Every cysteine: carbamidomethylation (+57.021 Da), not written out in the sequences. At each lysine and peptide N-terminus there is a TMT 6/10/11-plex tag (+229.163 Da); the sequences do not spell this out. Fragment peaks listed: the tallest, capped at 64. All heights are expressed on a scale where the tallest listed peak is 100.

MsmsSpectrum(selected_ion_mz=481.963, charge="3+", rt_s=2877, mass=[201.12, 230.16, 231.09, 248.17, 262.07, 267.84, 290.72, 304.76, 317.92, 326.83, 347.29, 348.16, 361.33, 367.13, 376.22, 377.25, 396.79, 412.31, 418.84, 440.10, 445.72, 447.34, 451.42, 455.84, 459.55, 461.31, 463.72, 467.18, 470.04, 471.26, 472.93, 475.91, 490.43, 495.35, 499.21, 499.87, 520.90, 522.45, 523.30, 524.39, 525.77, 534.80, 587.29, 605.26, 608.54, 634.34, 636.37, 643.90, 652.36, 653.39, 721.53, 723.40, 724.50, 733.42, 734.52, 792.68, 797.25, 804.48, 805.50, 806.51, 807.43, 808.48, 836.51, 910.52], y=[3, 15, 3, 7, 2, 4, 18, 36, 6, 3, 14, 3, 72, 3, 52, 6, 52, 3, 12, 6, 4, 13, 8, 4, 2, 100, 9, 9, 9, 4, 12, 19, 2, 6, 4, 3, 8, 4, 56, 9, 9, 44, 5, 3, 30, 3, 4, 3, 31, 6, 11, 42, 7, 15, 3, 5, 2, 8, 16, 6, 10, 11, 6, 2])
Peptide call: HQIIAEFK (confident)
Matched intensity: 65%
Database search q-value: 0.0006
Taxon: Mus musculus
Observed mass: 1442.867 Da
Order taken from the database: none
Fragment matches: {"248.17": "b2^2", "304.76": "b3^2", "361.33": "b4^2", "367.13": "b1", "376.22": "y1", "377.25": "y1 iso1", "396.79": "b5^2", "418.84": "y5^2", "461.31": "b6^2", "467.18": "a2", "495.35": "b2", "523.30": "y2", "524.39": "y2 iso1", "525.77": "b7-H2O^2", "534.80": "b7^2", "634.34": "y3-H2O", "652.36": "y3", "653.39": "y3 iso1", "721.53": "b4", "723.40": "y4", "724.50": "y4 iso1", "836.51": "y5"}

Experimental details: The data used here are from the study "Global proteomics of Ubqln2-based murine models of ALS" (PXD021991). Organisms in this study: Homo sapiens and Mus musculus. Sample conditions: material: hippocampus; tmt channels: Ubqln2 knockout and wild type littermates mixed; method: TMT10-plex SPS-MS3, Orbitrap Fusion; fraction: 1. Protease used: trypsin. Peptide fragmentation: CID. Fragment tolerance: 0.5 m/z.